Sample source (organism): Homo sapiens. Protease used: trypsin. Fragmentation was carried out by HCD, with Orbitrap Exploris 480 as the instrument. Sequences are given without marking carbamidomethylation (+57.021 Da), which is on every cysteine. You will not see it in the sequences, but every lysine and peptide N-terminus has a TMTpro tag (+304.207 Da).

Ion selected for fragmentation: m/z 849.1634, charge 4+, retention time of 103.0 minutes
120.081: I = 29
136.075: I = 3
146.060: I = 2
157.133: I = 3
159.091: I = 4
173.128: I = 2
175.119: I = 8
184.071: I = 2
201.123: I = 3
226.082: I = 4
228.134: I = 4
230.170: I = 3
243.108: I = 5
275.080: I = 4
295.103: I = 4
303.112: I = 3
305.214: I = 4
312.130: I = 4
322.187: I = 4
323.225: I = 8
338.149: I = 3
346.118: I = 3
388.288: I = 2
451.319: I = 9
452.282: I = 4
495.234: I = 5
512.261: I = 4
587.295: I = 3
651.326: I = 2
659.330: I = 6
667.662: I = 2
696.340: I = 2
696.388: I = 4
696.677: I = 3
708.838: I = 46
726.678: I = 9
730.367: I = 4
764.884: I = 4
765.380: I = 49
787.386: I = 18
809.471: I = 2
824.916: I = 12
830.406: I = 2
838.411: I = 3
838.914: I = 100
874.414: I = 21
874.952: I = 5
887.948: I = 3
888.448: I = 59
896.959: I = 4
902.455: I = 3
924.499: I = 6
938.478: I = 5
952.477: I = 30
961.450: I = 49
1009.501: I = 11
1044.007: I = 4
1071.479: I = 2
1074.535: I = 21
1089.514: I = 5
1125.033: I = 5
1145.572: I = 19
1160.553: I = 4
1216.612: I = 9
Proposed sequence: FSTFDRDQDLFVQNCAALSSGAFW[+3.9949]FR, good
PTMs: oxidation to kynurenine on W24; Calculated monoisotopic mass: 3392.6209 Da; Intensity explained: 83%; Bonds covered: 21 of 25
Fragment ions: y1 (175.119); y2 (322.187); y3 (512.261); y4 (659.330); y5 (730.367); y6 (787.386); y7 (874.414); y8 (961.450); y9 (1074.535); y10 (1145.572); y11 (1216.612); b1 (452.282); b5 (902.455); b7^2 (587.295); b8^2 (651.326); b9^2 (708.838); b10^2 (765.380); b11^2 (838.914); b12^2 (888.448); b13^2 (952.477); b14^2 (1009.501); b15^2 (1089.514); b16^2 (1125.033); b17^2 (1160.553); y3-17 (495.234); b11-17^2 (830.406); internal-LS-28 (173.128); internal-LS (201.123); internal-VQ (228.134); internal-QN (243.108); internal-NC (275.080); internal-CAA (303.112); internal-FW[+3.9949] (338.149); internal-NCA (346.118); imm. F (120.081); imm. W (159.091); cleaved tag (305.214)